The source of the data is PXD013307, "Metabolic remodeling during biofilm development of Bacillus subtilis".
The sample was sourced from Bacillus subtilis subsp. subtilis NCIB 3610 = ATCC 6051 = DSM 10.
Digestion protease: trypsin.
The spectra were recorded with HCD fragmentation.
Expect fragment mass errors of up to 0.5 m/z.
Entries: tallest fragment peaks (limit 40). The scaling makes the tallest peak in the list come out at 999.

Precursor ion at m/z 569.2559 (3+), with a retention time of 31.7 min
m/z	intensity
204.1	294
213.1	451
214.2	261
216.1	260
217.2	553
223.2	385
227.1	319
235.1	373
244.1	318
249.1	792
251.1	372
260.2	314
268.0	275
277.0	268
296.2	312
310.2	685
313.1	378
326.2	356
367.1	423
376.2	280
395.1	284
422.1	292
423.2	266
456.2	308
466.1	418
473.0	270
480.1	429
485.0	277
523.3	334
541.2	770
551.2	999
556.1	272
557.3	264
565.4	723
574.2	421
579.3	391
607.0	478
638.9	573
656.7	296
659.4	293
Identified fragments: 217.2 b(2), 310.2 y(2), 473.0 y(3), 565.4 y(9)++, 574.2 y(4), 638.9 y(10)++
Peptide call: DTNVM[Oxidation]FDGHVTYYK
How sure: 0.90
Theoretical neutral mass: 1704.7454 Da
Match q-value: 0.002
From protein: Putative lipoprotein YvcA (yvcA, O06965)
Position in protein: 115-128
Measured neutral mass: 1704.746 Da
Residues the ladder does not order: D1-T2, N3-V4, F6-V10, Y13-K14